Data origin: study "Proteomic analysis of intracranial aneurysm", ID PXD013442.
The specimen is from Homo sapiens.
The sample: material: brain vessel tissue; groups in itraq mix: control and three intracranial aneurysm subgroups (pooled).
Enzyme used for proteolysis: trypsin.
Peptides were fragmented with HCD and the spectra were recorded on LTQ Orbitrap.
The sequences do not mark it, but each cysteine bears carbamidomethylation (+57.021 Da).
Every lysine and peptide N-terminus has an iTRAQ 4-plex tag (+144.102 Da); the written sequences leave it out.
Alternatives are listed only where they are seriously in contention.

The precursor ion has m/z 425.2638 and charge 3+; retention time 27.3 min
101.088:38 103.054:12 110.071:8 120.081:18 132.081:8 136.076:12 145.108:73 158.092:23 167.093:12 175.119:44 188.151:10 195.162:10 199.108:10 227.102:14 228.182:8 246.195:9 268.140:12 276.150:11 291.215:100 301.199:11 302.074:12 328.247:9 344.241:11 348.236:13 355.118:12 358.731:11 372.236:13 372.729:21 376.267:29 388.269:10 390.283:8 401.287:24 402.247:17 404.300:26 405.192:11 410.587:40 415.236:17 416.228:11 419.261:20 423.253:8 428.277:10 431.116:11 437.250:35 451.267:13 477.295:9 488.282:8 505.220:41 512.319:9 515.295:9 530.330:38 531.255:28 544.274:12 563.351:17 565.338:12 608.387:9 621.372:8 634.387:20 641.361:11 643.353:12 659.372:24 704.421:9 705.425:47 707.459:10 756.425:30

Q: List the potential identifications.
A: KTPEELLR
ID confidence: 0.99

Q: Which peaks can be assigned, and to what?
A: whole tag 145.11, y1-NH3+ 158.09, y1+ 175.12, b4++ 372.73, y3+ 401.29, p-H2O+++ 419.26, b5++ 437.25, y4-H2O+ 512.32, y4+ 530.33, y5-H2O+ 641.36, y5+ 659.37, y6+ 756.43

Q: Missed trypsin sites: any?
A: The enzyme failed to cut after K1, giving a count of 1.

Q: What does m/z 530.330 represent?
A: m/z 530.330 is labelled y4+, which refers to the last 4 residues (ELLR), charge 1+.

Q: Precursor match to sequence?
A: The error is +4.0 ppm relative to the theoretical m/z of 425.2621.